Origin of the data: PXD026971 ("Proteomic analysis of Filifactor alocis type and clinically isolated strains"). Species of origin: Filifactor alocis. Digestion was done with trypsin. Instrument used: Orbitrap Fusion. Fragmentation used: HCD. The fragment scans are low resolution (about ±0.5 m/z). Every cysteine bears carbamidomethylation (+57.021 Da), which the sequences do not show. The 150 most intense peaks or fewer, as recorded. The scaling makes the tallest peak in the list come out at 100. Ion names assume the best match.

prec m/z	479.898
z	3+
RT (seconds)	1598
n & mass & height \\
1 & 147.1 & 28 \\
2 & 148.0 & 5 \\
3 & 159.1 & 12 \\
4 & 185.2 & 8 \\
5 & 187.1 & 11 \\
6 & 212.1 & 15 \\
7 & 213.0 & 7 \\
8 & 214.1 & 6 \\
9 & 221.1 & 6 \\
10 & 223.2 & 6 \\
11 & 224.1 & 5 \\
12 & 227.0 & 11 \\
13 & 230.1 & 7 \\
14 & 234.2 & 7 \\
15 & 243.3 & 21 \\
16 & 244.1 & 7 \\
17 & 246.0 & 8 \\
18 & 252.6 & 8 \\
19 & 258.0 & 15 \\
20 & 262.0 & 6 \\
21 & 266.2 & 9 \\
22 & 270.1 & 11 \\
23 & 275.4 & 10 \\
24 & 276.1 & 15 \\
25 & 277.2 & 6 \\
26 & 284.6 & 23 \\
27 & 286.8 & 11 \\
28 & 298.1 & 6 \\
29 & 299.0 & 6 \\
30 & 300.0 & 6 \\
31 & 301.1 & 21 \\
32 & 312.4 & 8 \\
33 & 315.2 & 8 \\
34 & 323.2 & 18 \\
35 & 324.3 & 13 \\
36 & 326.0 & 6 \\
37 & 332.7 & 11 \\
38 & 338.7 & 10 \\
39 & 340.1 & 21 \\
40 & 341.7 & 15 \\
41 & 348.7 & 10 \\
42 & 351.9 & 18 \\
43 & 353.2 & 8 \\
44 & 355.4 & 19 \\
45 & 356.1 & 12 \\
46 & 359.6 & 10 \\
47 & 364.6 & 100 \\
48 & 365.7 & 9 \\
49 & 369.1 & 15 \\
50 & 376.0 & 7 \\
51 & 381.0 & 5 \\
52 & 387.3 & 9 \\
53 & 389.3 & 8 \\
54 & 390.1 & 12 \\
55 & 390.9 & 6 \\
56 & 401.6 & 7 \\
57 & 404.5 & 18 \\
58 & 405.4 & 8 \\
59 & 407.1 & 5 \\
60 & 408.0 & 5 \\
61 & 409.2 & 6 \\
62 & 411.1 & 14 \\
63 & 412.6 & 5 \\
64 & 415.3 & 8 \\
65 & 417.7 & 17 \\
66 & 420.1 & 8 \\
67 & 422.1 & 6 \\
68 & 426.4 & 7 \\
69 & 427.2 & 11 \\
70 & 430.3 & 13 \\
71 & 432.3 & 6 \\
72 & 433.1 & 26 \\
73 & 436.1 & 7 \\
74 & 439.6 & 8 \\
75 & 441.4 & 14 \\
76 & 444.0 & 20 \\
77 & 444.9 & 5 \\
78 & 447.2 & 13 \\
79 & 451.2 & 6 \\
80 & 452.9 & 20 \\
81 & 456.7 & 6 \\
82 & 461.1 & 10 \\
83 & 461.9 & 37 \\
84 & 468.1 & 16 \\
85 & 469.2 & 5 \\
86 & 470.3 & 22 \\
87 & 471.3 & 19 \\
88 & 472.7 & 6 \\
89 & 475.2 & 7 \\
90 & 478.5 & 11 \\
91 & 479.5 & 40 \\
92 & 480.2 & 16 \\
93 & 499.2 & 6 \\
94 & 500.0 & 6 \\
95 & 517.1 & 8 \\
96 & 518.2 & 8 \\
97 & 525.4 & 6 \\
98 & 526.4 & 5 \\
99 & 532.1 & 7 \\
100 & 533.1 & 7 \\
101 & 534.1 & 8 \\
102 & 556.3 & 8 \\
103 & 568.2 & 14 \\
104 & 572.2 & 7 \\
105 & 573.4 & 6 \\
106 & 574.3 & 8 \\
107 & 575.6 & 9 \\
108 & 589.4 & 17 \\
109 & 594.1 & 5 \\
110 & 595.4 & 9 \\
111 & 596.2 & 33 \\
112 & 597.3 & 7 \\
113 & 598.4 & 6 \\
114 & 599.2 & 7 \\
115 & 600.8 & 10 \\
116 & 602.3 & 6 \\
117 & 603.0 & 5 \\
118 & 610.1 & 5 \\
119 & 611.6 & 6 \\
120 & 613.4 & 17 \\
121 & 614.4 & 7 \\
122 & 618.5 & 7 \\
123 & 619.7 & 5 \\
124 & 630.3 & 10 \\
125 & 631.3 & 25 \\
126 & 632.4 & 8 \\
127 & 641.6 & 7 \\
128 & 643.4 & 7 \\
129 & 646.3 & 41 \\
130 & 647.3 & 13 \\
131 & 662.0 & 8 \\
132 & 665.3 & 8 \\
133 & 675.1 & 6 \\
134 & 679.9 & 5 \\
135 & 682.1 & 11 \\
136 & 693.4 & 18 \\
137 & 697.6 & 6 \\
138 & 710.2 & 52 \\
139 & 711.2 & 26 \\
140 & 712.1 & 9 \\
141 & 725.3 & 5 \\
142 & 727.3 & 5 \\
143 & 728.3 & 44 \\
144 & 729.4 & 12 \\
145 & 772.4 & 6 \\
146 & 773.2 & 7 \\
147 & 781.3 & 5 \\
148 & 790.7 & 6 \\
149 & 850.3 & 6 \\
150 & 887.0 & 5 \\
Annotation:
y1: 147.1
y2: 276.1
y6 2+: 364.6
y3: 389.3
b3: 433.1
b7 2+: 461.1
a4 or y9 2+: 568.2
b4: 596.2
b4 13C: 597.3
y5: 631.3
y5 13C: 632.4
b10 2+ or y10 2+: 646.3
b5: 710.2
b5 13C: 711.2
y6: 728.3
y6 13C: 729.4
Suggested sequence: M[Oxidation]REYNPNQIEK
Probability correct: 0.99
PTMs: oxidation on M1
Elemental formula: C60H96N18O21S
Monoisotopic mass: 1436.6718 Da
Share of listed intensity explained: 25%
Cleavages seen: 8 of 10
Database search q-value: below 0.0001
Organism: Filifactor alocis
Precursor neutral mass: 1436.672 Da